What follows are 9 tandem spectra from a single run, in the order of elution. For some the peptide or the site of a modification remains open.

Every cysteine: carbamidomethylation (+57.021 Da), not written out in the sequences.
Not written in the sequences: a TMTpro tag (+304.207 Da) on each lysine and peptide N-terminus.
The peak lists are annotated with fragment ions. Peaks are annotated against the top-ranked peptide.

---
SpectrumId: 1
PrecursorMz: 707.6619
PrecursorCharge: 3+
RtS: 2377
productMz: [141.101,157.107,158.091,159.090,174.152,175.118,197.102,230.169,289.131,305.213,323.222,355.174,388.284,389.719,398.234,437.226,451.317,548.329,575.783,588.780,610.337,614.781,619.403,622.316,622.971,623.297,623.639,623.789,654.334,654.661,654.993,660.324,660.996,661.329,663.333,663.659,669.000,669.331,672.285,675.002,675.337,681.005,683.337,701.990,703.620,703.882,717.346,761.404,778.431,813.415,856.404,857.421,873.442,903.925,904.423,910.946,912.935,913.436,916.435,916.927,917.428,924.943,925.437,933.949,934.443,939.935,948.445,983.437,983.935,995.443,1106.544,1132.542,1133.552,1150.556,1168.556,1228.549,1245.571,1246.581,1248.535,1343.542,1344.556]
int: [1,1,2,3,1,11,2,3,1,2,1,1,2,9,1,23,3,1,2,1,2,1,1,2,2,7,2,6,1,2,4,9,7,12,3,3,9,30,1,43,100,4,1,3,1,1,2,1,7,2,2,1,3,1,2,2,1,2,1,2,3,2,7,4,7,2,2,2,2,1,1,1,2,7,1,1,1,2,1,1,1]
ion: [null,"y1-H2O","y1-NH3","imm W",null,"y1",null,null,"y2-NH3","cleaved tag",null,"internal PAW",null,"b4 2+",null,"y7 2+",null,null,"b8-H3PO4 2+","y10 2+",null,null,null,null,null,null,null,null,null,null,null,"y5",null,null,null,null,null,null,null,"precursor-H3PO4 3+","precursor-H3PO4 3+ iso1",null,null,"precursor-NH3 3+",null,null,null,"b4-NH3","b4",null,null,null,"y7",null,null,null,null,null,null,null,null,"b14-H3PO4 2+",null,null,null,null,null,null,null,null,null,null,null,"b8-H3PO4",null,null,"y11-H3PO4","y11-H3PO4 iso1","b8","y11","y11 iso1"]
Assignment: TRTDS[Phospho]TSDGRPAWMR
Assignment confidence: medium

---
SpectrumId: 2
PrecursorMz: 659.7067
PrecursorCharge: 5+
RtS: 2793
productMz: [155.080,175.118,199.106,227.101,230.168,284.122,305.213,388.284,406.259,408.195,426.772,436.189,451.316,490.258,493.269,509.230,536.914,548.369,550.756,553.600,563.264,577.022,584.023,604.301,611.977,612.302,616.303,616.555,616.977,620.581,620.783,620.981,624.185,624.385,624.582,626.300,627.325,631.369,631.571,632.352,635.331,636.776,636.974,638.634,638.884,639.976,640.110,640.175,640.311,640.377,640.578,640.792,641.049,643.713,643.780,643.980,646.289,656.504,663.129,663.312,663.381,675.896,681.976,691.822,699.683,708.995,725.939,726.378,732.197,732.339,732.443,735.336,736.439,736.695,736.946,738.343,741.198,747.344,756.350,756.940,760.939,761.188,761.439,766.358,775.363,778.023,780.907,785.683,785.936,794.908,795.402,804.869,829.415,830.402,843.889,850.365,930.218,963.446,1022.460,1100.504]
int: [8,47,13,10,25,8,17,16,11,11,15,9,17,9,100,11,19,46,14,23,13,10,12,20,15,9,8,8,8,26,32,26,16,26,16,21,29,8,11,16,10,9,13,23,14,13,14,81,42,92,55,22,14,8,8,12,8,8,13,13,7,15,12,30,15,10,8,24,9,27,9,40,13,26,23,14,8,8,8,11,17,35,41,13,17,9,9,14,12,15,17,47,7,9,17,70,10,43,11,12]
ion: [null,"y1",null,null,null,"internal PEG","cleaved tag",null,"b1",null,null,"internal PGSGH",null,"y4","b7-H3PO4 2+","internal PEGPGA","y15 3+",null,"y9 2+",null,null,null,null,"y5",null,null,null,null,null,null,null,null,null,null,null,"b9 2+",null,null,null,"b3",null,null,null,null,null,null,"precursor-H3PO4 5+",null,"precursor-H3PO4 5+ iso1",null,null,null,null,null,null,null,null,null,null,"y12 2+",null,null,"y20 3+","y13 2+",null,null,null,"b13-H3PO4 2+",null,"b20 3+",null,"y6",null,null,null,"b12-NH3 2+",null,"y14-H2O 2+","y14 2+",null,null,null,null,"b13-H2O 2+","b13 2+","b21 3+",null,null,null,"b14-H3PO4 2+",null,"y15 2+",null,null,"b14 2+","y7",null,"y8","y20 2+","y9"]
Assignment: TPEGRAS[Phospho]PAPGSGHPEGPGAHLDMNSLDR
Assignment confidence: high

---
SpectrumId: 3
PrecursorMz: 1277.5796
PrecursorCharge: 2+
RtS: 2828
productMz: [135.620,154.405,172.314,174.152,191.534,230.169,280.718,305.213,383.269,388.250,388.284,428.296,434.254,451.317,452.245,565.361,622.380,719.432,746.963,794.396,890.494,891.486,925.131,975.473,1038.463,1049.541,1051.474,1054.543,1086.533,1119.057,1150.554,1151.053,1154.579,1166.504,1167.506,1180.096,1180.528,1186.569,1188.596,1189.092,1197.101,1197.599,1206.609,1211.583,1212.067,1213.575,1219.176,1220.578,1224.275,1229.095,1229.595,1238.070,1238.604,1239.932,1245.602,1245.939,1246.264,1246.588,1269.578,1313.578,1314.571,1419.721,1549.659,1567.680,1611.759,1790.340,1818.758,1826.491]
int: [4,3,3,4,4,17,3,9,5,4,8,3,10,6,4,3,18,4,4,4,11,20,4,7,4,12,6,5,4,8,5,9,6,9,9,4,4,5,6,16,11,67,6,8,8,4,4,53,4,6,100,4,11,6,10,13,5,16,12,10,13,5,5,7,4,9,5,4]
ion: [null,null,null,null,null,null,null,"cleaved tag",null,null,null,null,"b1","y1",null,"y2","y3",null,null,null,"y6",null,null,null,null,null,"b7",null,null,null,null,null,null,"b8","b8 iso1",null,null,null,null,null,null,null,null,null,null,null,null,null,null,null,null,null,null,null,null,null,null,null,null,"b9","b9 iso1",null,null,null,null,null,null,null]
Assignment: EGNTTEDDFPSS[Phospho]PGNGNK
Assignment confidence: medium
Alternatives: EGNTTEDDFPS[Phospho]SPGNGNK (very low)
Positional isomers that this scan does not fully resolve.

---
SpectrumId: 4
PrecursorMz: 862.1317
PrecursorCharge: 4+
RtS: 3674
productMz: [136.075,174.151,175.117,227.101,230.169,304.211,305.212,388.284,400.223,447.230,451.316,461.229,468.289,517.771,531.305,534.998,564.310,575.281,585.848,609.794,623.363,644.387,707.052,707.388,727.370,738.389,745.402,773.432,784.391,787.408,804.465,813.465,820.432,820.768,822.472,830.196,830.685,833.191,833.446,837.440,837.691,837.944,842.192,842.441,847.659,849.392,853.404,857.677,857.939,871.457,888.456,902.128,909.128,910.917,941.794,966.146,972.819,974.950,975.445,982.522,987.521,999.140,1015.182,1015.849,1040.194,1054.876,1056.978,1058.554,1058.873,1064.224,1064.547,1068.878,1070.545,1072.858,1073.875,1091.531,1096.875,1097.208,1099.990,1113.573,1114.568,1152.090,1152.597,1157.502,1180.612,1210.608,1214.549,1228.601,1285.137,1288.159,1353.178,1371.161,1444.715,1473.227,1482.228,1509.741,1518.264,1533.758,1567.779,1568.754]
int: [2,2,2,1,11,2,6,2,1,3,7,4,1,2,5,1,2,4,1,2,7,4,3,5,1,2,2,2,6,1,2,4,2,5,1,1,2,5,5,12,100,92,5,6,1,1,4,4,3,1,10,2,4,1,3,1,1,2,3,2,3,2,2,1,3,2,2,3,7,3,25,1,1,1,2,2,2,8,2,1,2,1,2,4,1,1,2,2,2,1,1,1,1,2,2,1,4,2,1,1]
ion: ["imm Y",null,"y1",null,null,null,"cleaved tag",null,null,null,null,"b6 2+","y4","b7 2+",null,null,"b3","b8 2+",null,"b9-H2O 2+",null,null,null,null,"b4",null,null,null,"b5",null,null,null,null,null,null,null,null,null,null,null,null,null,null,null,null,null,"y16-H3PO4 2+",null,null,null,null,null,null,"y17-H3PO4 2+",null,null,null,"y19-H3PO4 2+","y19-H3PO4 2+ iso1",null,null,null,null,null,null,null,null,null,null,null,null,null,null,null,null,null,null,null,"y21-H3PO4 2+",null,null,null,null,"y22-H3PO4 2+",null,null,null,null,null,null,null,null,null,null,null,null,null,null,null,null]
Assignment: GMAYGHIDSYGADDS[Phospho]EEEGAGPVERPPVR
Assignment confidence: fairly high

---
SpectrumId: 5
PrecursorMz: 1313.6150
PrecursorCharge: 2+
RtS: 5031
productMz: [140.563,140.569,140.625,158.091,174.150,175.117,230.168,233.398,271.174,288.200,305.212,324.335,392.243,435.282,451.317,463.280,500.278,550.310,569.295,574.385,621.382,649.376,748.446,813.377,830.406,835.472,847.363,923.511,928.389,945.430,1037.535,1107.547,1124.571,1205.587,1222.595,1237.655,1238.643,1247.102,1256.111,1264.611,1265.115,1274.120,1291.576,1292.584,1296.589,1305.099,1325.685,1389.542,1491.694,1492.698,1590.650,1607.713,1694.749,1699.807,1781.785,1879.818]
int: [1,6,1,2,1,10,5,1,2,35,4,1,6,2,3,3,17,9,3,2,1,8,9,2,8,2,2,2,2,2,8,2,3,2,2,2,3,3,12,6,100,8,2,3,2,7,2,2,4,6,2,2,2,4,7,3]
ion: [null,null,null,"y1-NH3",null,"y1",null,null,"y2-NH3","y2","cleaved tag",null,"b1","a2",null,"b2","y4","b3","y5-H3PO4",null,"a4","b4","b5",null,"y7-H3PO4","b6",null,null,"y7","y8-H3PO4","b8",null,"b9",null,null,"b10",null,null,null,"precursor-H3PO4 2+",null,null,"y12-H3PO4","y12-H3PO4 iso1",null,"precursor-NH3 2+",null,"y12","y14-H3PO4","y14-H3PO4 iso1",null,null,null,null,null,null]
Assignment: SASVVSSDSISTSADNFS[Phospho]PDLR
Assignment confidence: high

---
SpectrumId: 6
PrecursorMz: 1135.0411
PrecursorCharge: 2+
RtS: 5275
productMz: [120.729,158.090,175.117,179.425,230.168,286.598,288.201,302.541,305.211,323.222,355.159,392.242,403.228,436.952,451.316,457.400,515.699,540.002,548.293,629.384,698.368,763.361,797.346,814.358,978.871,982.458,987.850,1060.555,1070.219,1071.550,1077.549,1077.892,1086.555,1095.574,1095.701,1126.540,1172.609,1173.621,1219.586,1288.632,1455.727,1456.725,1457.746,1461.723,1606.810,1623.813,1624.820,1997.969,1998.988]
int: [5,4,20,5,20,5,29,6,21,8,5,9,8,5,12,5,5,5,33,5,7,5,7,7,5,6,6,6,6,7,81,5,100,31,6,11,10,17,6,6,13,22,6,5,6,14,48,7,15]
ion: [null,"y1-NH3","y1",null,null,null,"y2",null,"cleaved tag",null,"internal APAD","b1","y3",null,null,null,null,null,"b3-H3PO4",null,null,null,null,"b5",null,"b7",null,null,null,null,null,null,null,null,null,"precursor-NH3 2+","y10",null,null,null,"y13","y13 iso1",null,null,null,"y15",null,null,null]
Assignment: SSS[Phospho]PAPADIAQTVQEDLR
Assignment confidence: medium
Alternatives: SS[Phospho]SPAPADIAQTVQEDLR (very low)
Positional isomers that this scan does not fully resolve.

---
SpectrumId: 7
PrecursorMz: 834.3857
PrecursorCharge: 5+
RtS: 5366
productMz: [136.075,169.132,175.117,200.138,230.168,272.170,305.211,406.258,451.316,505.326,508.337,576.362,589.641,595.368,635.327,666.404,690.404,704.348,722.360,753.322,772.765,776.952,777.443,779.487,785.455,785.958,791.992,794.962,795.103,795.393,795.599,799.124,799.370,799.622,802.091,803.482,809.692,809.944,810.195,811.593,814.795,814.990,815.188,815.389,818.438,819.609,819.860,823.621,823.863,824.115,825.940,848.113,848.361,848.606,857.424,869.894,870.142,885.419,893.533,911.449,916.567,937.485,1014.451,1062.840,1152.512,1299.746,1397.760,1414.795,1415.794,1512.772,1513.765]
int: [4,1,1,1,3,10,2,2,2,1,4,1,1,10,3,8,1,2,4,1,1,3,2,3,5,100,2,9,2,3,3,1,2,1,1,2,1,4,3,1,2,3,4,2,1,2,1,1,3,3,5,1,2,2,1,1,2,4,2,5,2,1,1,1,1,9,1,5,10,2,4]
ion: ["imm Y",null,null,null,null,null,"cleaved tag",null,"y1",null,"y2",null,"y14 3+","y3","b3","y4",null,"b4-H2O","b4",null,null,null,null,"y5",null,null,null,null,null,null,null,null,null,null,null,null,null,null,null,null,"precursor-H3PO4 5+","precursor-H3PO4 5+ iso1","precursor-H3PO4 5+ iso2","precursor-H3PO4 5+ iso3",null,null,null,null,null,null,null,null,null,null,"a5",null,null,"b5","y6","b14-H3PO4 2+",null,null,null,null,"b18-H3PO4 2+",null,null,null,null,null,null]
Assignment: SQDSYPVS[Phospho]PRPFSSPSMS[Phospho]PSHGMNIHNLASGK
Assignment confidence: very low
Alternatives: SQDSYPVSPRPFSS[Phospho]PSMS[Phospho]PSHGMNIHNLASGK (very low); SQDSYPVS[Phospho]PRPFSSPS[Phospho]MSPSHGMNIHNLASGK (very low); SQDSYPVSPRPFSS[Phospho]PS[Phospho]MSPSHGMNIHNLASGK (very low)
Positional isomers that this scan does not fully resolve.

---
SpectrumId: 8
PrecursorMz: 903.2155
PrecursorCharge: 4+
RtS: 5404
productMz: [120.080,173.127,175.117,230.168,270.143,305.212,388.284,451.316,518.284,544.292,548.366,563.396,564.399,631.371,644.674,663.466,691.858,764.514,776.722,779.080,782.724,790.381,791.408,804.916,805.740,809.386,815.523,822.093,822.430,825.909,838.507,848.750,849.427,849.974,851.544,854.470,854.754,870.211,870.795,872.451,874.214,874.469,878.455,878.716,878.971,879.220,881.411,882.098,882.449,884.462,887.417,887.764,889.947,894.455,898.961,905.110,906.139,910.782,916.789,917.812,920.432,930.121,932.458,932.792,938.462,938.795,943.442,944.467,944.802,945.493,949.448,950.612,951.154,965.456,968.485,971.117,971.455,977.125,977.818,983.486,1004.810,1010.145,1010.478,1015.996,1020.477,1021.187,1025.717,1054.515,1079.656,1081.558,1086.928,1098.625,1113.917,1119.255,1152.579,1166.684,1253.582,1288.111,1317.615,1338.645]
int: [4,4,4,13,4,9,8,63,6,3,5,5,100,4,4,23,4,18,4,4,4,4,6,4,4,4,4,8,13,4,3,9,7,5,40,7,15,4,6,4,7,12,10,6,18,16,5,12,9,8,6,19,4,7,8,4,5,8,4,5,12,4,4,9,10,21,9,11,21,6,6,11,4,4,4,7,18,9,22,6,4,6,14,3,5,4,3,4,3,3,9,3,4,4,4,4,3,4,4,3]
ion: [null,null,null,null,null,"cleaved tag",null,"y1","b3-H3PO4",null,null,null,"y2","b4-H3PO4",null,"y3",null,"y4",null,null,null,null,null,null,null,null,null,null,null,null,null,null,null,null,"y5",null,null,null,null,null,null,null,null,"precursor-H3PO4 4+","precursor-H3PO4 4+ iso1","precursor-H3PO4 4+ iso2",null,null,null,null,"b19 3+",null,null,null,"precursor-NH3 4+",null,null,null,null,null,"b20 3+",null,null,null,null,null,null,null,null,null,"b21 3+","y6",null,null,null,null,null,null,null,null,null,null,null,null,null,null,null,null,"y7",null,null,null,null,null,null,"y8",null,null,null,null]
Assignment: S[Phospho]GSLSGRSS[Phospho]LKAEAENTSEVSTVLK
Assignment confidence: very low
Alternatives: S[Phospho]GSLS[Phospho]GRSSLKAEAENTSEVSTVLK (very low); S[Phospho]GSLSGRS[Phospho]SLKAEAENTSEVSTVLK (very low); SGS[Phospho]LSGRSS[Phospho]LKAEAENTSEVSTVLK (very low)
Positional isomers that this scan does not fully resolve.

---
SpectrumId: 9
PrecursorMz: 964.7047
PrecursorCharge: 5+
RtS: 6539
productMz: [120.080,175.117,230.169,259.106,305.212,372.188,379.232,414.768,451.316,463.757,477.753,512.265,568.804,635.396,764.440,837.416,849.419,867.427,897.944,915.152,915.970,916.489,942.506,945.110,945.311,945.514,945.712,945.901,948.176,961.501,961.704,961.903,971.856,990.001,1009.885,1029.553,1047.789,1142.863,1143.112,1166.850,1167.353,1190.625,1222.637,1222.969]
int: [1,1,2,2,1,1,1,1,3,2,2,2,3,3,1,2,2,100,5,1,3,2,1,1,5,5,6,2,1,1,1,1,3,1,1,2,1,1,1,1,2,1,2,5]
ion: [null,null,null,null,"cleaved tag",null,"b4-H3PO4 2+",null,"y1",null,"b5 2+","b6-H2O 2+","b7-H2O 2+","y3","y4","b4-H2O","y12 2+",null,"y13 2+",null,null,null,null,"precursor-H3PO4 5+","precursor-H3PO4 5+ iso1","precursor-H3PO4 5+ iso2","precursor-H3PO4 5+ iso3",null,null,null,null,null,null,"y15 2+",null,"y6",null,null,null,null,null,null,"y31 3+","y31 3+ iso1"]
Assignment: RLS[Phospho]NVSLPGPGLSVPRPLQPEYVALPSEESHVHQEPSK
Assignment confidence: medium

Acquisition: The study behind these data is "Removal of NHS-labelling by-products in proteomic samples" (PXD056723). Organisms in this study: Homo sapiens and Bos taurus. Experimental condition: strain: Expi293; material: cell line tryptic peptides; treatment: pooled quench conditions; extract: phosphopeptide enriched (Zr IMAC); pooled channels: Tris, hydroxylamine, methylamine quench. Protease used: trypsin. Spectra from Orbitrap Ascend, fragmentation method HCD.